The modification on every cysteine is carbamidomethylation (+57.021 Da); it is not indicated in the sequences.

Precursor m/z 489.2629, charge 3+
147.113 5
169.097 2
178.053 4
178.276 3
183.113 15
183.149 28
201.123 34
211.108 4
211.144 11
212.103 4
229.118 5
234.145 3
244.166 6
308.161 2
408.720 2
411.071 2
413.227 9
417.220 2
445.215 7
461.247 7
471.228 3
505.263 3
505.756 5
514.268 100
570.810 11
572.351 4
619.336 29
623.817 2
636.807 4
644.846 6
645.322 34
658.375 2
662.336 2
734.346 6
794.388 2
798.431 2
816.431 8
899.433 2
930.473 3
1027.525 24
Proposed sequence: EVPLPNPRNSQSK - 0.99
PTMs: none
Chemical formula: C62H104N20O21
Calculated monoisotopic mass: 1464.7685 Da
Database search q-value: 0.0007
Observed mass: 1464.767 Da
Annotated peaks:
147.113 5 y1
169.097 2 ?
178.053 4 ?
178.276 3 ?
183.113 15 ?
183.149 28 PL-CO internal
201.123 34 a2
211.108 4 b2-H2O
211.144 11 PL internal
212.103 4 PN internal
229.118 5 b2
234.145 3 y2
244.166 6 ?
308.161 2 b3-H2O
408.720 2 y7²⁺
411.071 2 ?
413.227 9 y11³⁺
417.220 2 ?
445.215 7 ?
461.247 7 ?
471.228 3 ?
505.263 3 y9-H2O²⁺
505.756 5 y9-NH3²⁺
514.268 100 y9²⁺
570.810 11 y10²⁺
572.351 4 ?
619.336 29 y11²⁺
623.817 2 ?
636.807 4 ?
644.846 6 ?
645.322 34 ?
658.375 2 ?
662.336 2 ?
734.346 6 ?
794.388 2 ?
798.431 2 ?
816.431 8 y7
899.433 2 ?
930.473 3 y8
1027.525 24 y9

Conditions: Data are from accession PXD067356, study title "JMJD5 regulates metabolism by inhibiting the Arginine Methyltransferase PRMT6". The study covers Homo sapiens and Mus musculus. Sample details: genotype: JMJD5 catalytically dead mutant. Digest: trypsin. Fragmentation: HCD; instrument: Orbitrap Fusion Lumos.